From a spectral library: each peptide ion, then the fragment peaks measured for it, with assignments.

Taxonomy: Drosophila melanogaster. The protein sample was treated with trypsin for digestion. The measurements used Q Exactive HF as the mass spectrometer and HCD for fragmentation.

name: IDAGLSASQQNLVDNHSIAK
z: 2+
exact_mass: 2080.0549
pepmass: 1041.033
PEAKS
  "147.112","235" = y1
  "154.184","331"
  "154.296","288"
  "175.119","319"
  "201.123","238" = a2
  "218.149","201" = y2
  "229.117","285" = b2
  "244.093","283" = DAG internal
  "258.145","195" = GLS internal
  "276.167","488"
  "286.139","856"
  "288.203","281"
  "329.182","282" = a4
  "341.145","293"
  "357.174","656" = b4
  "385.207","228"
  "416.299","1324"
  "418.265","263" = y4
  "420.386","135"
  "426.195","134"
  "454.228","548"
  "497.236","319"
  "515.329","237"
  "519.253","665"
  "531.325","256"
  "553.297","214"
  "555.324","220" = y5
  "647.312","591"
  "669.373","530" = y6
  "760.391","420"
  "784.394","637" = y7
  "785.385","331"
  "817.417","2439"
  "828.440","259"
  "883.467","521" = y8
  "916.486","776"
  "924.475","721"
  "925.481","1013"
  "996.535","324" = y9
  "997.525","289"
  "1000.582","269"
  "1003.519","1754"
  "1032.536","349" = prec-NH3++
  "1033.017","342"
  "1102.591","397"
  "1110.593","434" = y10
  "1169.622","322"
  "1214.599","440"
  "1215.649","1009"
  "1221.617","353" = y11-NH3
  "1238.650","212" = y11
  "1280.630","273" = b13-NH3
  "1281.613","355"
  "1297.680","269" = b13
  "1349.667","251" = y12-NH3
  "1361.646","250"
  "1387.719","10000"
  "1388.395","186"
  "1410.762","205"
  "1453.751","504" = y13
  "1524.790","459" = y14
  "1611.808","471" = y15
  "1666.742","308"
  "1681.508","316"
//
Estimated confidence: almost certain

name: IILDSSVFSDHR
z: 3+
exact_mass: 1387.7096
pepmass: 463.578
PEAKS
  "110.072","2756" = immonium H
  "120.081","3777" = immonium F
  "123.117","326"
  "126.174","337"
  "126.229","289"
  "129.103","562"
  "135.081","4004"
  "136.076","3401"
  "147.113","399"
  "149.045","562"
  "154.248","390"
  "157.133","471"
  "159.113","297"
  "165.048","961"
  "167.056","380"
  "175.119","2783" = y1
  "183.112","1129"
  "187.072","548"
  "188.264","330"
  "199.181","9419" = a2
  "201.124","1774" = LD-CO internal
  "209.103","489"
  "223.064","411"
  "226.157","396"
  "227.175","2822" = b2
  "229.118","2627" = LD internal
  "254.076","450"
  "256.128","423"
  "258.171","531"
  "272.088","981"
  "274.105","299"
  "274.239","341"
  "284.185","543"
  "294.167","581" = y2-H2O
  "299.122","1310"
  "302.764","372"
  "304.127","368"
  "312.178","10000" = y2
  "312.213","347"
  "316.151","328" = LDS internal
  "341.017","568"
  "342.019","1765"
  "343.016","623"
  "350.133","547" = FSD internal
  "359.028","2935"
  "360.029","7373"
  "361.027","3921"
  "367.161","1016"
  "371.158","1024"
  "385.173","570"
  "423.591","584"
  "430.090","3728"
  "431.088","2126"
  "446.122","422"
  "467.726","490" = y8++
  "514.237","2373" = y4
  "585.375","329"
  "643.299","330" = y5-H2O
  "661.306","6602" = y5
  "759.370","371"
  "760.370","1638" = y6
  "847.406","1926" = y7
  "934.444","2317" = y8
  "1049.472","2168" = y9
//
Estimated confidence: almost certain